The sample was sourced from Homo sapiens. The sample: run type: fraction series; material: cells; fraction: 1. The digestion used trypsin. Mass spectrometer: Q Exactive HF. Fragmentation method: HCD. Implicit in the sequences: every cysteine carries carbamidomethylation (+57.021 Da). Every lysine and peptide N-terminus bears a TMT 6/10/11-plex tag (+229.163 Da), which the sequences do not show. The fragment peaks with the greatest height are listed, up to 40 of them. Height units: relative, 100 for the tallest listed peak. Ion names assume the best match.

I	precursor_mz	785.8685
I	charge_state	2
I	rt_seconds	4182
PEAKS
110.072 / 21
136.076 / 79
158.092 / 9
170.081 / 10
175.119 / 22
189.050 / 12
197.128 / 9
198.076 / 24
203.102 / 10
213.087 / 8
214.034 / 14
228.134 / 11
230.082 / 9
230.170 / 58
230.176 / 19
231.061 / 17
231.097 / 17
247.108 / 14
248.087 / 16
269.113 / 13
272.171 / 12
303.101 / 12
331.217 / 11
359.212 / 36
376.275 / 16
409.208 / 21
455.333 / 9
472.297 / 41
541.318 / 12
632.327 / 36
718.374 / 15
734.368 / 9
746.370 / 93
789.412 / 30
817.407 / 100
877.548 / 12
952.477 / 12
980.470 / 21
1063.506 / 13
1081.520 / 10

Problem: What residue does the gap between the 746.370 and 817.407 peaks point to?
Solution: The difference is 71.037, which corresponds to alanine (A), residue mass 71.037.

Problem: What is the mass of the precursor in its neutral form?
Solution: A neutral mass of 1569.722 Da follows from (m/z − 1.00728) × 2.

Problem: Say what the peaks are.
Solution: 817.407 (b(5)), 746.370 (b(4)), 136.076 (immonium Y), 230.170 (whole tag), 472.297 (b(2)), 359.212 (b(1)), 632.327 (b(3)), 789.412 (a(5)), 980.470 (b(6)), 231.061 (y(2)-NH3), 231.097 (int(TE)), 248.087 (y(2)), 718.374 (a(4)), 1063.506 (b(7)-H2O), 952.477 (a(6)), 331.217 (a(1)), 228.134 (int(LN)), 203.102 (int(TE-CO)), 1081.520 (b(7)), 213.087 (int(TE-H2O))

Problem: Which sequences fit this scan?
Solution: EICNAYTELND
Confidence in the match: 99%

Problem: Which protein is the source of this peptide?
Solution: Lysine--tRNA ligase (KARS1, Q15046), residues 494 to 504.